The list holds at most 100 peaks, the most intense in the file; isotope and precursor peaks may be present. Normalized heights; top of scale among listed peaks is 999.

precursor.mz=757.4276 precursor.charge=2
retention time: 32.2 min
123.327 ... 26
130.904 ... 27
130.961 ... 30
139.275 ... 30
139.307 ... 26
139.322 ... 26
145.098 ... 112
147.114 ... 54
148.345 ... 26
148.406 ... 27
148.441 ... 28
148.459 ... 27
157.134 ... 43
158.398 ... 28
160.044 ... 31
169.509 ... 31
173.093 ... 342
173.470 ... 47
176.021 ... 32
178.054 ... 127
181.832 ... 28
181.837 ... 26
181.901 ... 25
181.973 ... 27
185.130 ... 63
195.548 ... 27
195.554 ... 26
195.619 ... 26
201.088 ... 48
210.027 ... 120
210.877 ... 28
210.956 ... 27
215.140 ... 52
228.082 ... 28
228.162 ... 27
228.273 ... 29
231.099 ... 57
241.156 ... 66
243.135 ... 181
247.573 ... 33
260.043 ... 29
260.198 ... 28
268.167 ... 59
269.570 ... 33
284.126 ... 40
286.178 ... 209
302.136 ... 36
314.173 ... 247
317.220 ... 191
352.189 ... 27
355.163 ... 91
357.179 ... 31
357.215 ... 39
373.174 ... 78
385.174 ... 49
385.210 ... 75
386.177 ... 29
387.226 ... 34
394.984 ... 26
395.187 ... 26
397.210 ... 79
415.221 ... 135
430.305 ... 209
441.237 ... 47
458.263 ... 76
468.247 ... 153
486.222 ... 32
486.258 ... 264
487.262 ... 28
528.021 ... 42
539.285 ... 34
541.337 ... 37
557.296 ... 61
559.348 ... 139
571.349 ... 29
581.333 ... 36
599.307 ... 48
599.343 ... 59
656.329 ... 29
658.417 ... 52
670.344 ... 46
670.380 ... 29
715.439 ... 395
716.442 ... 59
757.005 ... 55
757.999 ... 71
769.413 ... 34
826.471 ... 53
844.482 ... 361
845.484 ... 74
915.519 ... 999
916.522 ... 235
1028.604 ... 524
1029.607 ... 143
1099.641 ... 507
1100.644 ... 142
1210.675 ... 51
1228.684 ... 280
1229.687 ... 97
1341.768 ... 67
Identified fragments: 145.098 [a2], 147.114 [y1], 157.134 [int. AL-CO], 173.093 [b2], 185.130 [int. AL], 201.088 [int. EA], 215.140 [int. LE-CO], 243.135 [int. LE], 260.198 [y2], 268.167 [b3-H2O], 286.178 [b3], 314.173 [int. ALE], 317.220 [y3], 357.179 [int. AEGV], 385.210 [int. ALEA], 387.226 [a4], 397.210 [b4-H2O], 415.221 [b4], 430.305 [y4], 458.263 [y9 2+], 468.247 [b5-H2O], 486.258 [b5], 487.262 [b5 iso1], 541.337 [y5-H2O], 559.348 [y5], 571.349 [a6], 581.333 [b6-H2O], 599.343 [b6], 658.417 [y6], 670.380 [b7], 715.439 [y7], 716.442 [y7 iso1], 826.471 [y8-H2O], 844.482 [y8], 845.484 [y8 iso1], 915.519 [y9], 916.522 [y9 iso1], 1028.604 [y10], 1029.607 [y10 iso1], 1099.641 [y11], 1100.644 [y11 iso1], 1210.675 [y12-H2O], 1228.684 [y12], 1229.687 [y12 iso1], 1341.768 [y13]
Top hit: TALEAIAEGVEIGLK (99%)
Mods: none; Chemical formula: C67H116N16O23; Precursor mass error: +0.5 ppm; Measured neutral mass: 1512.841 Da; Residues the ladder does not order: T1-A2

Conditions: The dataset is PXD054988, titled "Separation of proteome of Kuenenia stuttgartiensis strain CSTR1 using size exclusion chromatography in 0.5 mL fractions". Origin (species): Candidatus Kuenenia stuttgartensis. Conditions of this sample: run type: fraction series; strain: CSTR1; material: cell extract; extract: size exclusion fraction F17 (0.5 mL); fraction: F17. Proteolysis was carried out with trypsin. Spectra from Orbitrap Fusion, fragmentation method HCD.